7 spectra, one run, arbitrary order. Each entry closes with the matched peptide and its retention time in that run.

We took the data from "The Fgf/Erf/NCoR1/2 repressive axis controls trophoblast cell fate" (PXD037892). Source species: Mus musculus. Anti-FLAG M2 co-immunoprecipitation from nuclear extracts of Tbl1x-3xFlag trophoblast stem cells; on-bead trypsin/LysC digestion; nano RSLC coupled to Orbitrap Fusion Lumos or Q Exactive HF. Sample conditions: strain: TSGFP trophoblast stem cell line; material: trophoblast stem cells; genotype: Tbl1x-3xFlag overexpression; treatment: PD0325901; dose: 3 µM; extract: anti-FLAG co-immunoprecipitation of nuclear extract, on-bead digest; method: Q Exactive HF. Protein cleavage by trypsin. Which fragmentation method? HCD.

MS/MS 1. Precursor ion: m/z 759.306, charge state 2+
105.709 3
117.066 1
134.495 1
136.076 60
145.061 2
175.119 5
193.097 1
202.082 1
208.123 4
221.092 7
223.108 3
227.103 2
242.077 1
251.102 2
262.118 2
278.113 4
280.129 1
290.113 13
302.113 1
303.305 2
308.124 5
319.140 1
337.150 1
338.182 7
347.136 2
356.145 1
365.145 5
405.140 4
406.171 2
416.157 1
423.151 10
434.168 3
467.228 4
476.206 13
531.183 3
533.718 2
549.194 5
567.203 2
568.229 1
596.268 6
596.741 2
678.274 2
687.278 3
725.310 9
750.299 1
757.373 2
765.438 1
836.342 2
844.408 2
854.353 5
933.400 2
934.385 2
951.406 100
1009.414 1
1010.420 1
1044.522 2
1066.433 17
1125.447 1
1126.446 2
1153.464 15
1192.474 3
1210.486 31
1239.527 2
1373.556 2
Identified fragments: {"y1 +R": 175.119, "y2 +Y": 338.182, "y3 +E": 467.228, "y4 +E": 596.268, "y5 +E": 725.310, "y6 +E": 854.353, "y7 +P": 951.406, "y7++": 476.206, "y8 +D": 1066.433, "y8++": 533.718, "y9 +S": 1153.464, "y10 +G": 1210.486, "y11 +Y": 1373.556, "y11++": 687.278, "b2 +GS": 145.061, "b3 +Y": 308.124, "b4 +G": 365.145, "b6 +SD": 567.203, "y6-H2O": 836.342, "y7-H2O": 933.400, "y7-NH3": 934.385, "y9-H2O++": 568.229, "y10-H2O": 1192.474, "y10-H2O++": 596.741, "y11-H2O++": 678.274, "b3-H2O": 290.113, "b4-H2O": 347.136, "b5-H2O": 434.168, "b6-H2O": 549.194, "a2": 117.066, "a3": 280.129, "a4": 337.150, "p-H2O++": 750.299, "int YG-CO": 193.097, "int YG": 221.092, "int SY-CO": 223.108, "int PE": 227.103, "int SY": 251.102, "int PEE": 356.145, "int YGSD": 423.151, "immonium Y": 136.076}
Shortlist: {"GSYGSDPEEEEYR": "very high"}
Retention time: 61.9 min

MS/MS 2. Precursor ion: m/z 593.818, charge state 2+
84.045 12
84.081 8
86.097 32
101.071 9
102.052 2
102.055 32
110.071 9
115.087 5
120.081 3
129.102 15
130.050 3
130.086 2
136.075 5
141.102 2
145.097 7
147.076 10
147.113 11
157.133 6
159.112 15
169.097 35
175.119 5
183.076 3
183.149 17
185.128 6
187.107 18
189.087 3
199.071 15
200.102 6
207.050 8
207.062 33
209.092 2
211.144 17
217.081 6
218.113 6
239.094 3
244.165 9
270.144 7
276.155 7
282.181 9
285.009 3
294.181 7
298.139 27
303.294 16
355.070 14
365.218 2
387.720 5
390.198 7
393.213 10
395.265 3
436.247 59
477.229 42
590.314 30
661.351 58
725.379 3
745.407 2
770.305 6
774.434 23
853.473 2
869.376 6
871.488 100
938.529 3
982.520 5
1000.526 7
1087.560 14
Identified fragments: {"y1 +K": 147.113, "y2 +E": 276.155, "y3 +N": 390.198, "y4 +S": 477.229, "y5 +I": 590.314, "y6 +A": 661.351, "y7 +L": 774.434, "y7++": 387.720, "y8 +P": 871.488, "y8++": 436.247, "y9 +E": 1000.526, "y10 +S": 1087.560, "b2 +VS": 187.107, "y1-H2O": 129.102, "y1-NH3": 130.086, "y8-H2O": 853.473, "y9-H2O": 982.520, "b2-H2O": 169.097, "b3-H2O": 298.139, "a2": 159.112, "int LA-CO": 157.133, "int PL-CO": 183.149, "int LA": 185.128, "int SE-CO": 189.087, "int SE-H2O": 199.071, "int PL": 211.144, "int SE": 217.081, "int PLA": 282.181, "int PLAI": 395.265, "immonium E-H2O": 84.045, "immonium K-NH3": 84.081, "immonium L/I": 86.097, "immonium E": 102.055}
Shortlist: {"VSEPLAISNEK": "very high"}
Retention time: 66.7 min

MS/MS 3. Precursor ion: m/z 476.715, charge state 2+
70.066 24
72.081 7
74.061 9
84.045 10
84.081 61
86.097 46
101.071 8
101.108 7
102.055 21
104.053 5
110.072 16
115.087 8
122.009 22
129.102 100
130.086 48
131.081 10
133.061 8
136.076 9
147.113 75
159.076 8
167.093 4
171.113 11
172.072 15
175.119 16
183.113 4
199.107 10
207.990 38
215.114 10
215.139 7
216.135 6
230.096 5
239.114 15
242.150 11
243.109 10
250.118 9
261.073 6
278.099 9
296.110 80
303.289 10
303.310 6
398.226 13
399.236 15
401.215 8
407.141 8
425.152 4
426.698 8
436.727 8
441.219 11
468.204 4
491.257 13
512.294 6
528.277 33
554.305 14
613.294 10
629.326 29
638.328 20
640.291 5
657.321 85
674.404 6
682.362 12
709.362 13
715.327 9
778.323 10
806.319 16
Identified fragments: {"y1 +K": 147.113, "y2 +C[+45.9877]": 296.110, "y3 +E": 425.152, "b3 +RLE": 399.236, "b4 +E": 528.277, "b5 +E": 657.321, "b6 +C[+45.9877]": 806.319, "y1-H2O": 129.102, "y1-NH3": 130.086, "y2-H2O": 278.099, "y3-H2O": 407.141, "b5-NH3": 640.291, "a5": 629.326, "a6": 778.323, "p-NH3++": 468.204, "immonium E-H2O": 84.045, "immonium K-NH3": 84.081, "immonium L/I": 86.097, "immonium K": 101.108, "immonium E": 102.055}
Shortlist: {"RLEEEC[+45.9877]K": "high"}
Retention time: 30.3 min

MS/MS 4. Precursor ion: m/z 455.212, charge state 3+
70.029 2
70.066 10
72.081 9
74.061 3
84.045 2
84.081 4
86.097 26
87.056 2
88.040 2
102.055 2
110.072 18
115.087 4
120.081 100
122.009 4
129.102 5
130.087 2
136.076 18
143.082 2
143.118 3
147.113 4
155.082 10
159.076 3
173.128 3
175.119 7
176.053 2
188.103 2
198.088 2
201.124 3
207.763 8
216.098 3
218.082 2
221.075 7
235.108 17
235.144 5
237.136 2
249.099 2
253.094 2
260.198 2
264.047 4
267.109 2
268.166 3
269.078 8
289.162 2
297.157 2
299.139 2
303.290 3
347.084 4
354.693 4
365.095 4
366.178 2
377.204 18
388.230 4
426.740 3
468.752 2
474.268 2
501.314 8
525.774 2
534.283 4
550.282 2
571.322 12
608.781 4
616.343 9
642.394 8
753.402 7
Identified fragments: {"y1 +R": 175.119, "y2 +N": 289.162, "y3 +V": 388.230, "y4 +I": 501.314, "y5 +D": 616.343, "y6 +H": 753.402, "y6++": 377.204, "y7++ +V": 426.740, "y9++ +NT": 534.283, "y10++ +C[+45.9877]": 608.781, "y8-NH3++": 468.752, "y9-NH3++": 525.774, "a2": 269.078, "int TV-CO": 173.128, "int NT-CO": 188.103, "int NT-H2O": 198.088, "int TV": 201.124, "int NT": 216.098, "int VH": 237.136, "int HD": 253.094, "int C[+45.9877]N": 264.047, "int C[+45.9877]NT-H2O": 347.084, "int C[+45.9877]NT": 365.095, "int HDI": 366.178, "immonium V": 72.081, "immonium T": 74.061, "immonium L/I": 86.097, "immonium N": 87.056, "immonium D": 88.040, "immonium H": 110.072, "immonium F": 120.081}
Shortlist: {"FC[+45.9877]NTVHDIVNR": "very high"}
Retention time: 85.3 min

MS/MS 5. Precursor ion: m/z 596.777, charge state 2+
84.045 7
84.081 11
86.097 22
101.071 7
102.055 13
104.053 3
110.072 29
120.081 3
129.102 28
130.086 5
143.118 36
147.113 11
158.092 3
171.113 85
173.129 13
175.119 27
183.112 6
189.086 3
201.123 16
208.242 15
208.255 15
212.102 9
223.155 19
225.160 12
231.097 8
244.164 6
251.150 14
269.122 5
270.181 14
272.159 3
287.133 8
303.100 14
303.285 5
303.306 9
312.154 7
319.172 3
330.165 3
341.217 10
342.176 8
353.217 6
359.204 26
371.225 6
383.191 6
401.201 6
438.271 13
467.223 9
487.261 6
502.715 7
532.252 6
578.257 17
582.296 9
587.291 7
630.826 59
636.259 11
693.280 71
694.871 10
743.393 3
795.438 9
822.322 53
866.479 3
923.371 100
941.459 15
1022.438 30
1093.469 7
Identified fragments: {"y1 +R": 175.119, "y3 +PS": 359.204, "y4 +Q": 487.261, "y5 +C[+45.9877]": 636.259, "y6 +G": 693.280, "y7 +E": 822.322, "y8 +T": 923.371, "y9 +V": 1022.438, "y10 +A": 1093.469, "b2 +VA": 171.113, "b3 +V": 270.181, "b4 +T": 371.225, "y1-NH3": 158.092, "y3-NH3": 342.176, "y9-H2O++": 502.715, "b4-H2O": 353.217, "a2": 143.118, "int VT-CO": 173.129, "int VT-H2O": 183.112, "int VT": 201.123, "int TE": 231.097, "int AVT": 272.159, "int VTE-H2O": 312.154, "int VTE": 330.165, "int AVTE": 401.201, "immonium E-H2O": 84.045, "immonium Q": 101.071, "immonium E": 102.055}
Shortlist: {"VAVTEGC[+45.9877]QPSR": "very high"}
Retention time: 62.9 min

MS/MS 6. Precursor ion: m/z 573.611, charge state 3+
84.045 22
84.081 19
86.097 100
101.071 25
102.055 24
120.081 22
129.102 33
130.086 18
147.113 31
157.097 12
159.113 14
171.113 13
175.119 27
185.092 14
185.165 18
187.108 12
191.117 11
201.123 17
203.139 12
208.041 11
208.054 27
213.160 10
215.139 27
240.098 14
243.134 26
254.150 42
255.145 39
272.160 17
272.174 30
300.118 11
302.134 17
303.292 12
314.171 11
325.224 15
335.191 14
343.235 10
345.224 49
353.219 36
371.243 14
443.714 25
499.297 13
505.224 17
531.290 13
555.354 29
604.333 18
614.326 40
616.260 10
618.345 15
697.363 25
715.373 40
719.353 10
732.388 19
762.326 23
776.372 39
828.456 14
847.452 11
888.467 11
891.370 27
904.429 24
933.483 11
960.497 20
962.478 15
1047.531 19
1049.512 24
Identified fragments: {"y1 +K": 147.113, "y4 +NED": 505.224, "y6 +EQ": 762.326, "y7 +E": 891.370, "b3 +RTI": 371.243, "b4 +Q": 499.297, "b5 +D": 614.326, "b6 +T": 715.373, "b7 +L": 828.456, "y1-H2O": 129.102, "y1-NH3": 130.086, "y5-NH3": 616.260, "b6-H2O": 697.363, "immonium E-H2O": 84.045, "immonium K-NH3": 84.081, "immonium L/I": 86.097, "immonium Q": 101.071, "immonium E": 102.055}
Shortlist: {"RTIQDTLEEQNEDK": "very high"}
Apparently also in the isolation window: LEQGGMADGLR, charge 2, m/z 573.78; its peaks: y1 175.119, b2 243.134, y3 345.224, y5 531.290, y7 719.353, y8 776.372, y9 904.429
Retention time: 64.8 min

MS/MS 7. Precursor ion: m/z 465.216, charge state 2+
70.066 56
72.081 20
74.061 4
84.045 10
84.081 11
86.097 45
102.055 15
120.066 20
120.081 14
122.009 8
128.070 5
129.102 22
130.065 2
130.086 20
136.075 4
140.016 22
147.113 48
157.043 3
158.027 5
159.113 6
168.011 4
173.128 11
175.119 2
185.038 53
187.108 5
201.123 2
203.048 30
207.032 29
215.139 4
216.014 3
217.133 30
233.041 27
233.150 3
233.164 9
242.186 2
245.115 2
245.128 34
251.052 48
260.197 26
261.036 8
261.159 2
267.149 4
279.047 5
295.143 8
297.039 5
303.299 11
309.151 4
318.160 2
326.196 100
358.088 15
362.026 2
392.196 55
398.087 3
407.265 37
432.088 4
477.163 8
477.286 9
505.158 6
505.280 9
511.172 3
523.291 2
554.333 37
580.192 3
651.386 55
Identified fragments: {"y1 +K": 147.113, "y2 +I": 260.197, "y3 +F": 407.265, "y4 +F": 554.333, "y5 +P": 651.386, "y5++": 326.196, "b2 +EC[+45.9877]": 279.047, "y1-H2O": 129.102, "y1-NH3": 130.086, "y2-H2O": 242.186, "b2-H2O": 261.036, "b3-H2O": 358.088, "b4-H2O": 505.158, "a1": 102.055, "a2": 251.052, "int PF-CO": 217.133, "int FI-CO": 233.164, "int PF": 245.128, "int FI": 261.159, "int FF-CO": 267.149, "int FF": 295.143, "int PFF": 392.196, "int PFFI": 505.280, "immonium P": 70.066, "immonium E-H2O": 84.045, "immonium K-NH3": 84.081, "immonium L/I": 86.097, "immonium F": 120.081}
Shortlist: {"EC[+45.9877]PFFIK": "high"}
Retention time: 137.5 min